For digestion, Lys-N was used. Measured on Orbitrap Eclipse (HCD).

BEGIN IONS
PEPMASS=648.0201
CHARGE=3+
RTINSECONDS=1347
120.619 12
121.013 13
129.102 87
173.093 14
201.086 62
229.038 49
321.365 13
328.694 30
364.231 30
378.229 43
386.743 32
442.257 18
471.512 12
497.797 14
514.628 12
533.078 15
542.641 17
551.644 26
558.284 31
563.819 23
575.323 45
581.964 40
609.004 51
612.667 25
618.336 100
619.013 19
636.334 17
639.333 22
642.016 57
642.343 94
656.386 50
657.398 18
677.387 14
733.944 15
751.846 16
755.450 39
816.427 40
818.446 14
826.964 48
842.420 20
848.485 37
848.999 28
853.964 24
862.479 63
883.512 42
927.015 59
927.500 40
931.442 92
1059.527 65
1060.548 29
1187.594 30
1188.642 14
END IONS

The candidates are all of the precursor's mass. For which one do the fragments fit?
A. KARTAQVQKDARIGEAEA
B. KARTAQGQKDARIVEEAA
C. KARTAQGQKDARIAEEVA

KARTAQVQKDARIGEAEA, listed as A.

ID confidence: 99%
Peak assignments: precursor-NH3+++ 642.343, y9 931.442, y10 1059.527, b16++ 862.479, y2-H2O 201.086, b17++ 927.015, precursor-H2O+++ 642.016, b6 656.386, b15++ 826.964, b7++ 378.229, b8 883.512, y8 816.427, b7 755.450, b6++ 328.694, y11 1187.594, b16-NH3++ 853.964, b10++ 563.819, b8++ 442.257, b13++ 733.944, int TA 173.093, b12++ 677.387, b15-NH3++ 818.446, b9-NH3++ 497.797